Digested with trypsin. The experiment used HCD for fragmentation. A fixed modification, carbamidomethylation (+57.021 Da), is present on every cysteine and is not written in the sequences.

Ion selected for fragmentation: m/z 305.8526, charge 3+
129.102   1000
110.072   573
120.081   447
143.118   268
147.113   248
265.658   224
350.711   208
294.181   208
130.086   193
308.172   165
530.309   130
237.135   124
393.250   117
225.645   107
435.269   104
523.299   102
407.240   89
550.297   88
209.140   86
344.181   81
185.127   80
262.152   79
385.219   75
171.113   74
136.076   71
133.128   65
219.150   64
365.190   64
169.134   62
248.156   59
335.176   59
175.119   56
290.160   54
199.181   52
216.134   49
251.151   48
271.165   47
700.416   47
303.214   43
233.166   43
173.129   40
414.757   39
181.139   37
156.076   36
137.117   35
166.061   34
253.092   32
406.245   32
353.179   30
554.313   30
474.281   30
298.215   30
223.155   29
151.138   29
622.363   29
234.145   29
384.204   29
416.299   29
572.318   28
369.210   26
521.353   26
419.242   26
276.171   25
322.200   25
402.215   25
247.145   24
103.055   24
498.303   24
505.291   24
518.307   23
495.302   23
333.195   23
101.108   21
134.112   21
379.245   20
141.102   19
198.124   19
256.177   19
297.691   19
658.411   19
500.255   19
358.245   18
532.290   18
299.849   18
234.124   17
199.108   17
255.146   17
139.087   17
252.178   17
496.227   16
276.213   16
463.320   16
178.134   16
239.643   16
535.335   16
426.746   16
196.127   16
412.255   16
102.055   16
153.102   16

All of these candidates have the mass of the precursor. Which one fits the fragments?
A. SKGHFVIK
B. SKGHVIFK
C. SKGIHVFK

Pick C, SKGIHVFK. Matched b and y ions: 7 for A, 10 for B and 14 for C.

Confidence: very strong, 99%
Explained peaks: 147.113 (y1), 294.181 (y2), 393.250 (y3), 530.309 (y4), 265.658 (y4^2), 322.200 (y5^2), 700.416 (y6), 350.711 (y6^2), 234.145 (y6^3), 414.757 (y7^2), 216.134 (b2), 523.299 (b5), 262.152 (b5^2), 622.363 (b6), 385.219 (b7^2), 129.102 (y1-H2O), 130.086 (y1-NH3), 276.171 (y2-H2O), 406.245 (y7-NH3^2), 198.124 (b2-H2O), 199.108 (b2-NH3), 255.146 (b3-H2O), 369.210 (b4-NH3), 505.291 (b5-H2O), 495.302 (a5), 299.849 (parent-H2O^3), 143.118 (int GI-CO), 171.113 (int GI), 209.140 (int HV-CO), 219.150 (int VF-CO), 223.155 (int IH-CO), 237.135 (int HV), 247.145 (int VF), 251.151 (int IH), 308.172 (int GIH), 384.204 (int HVF), 407.240 (int GIHV), 101.108 (K immonium), 110.072 (H immonium), 120.081 (F immonium)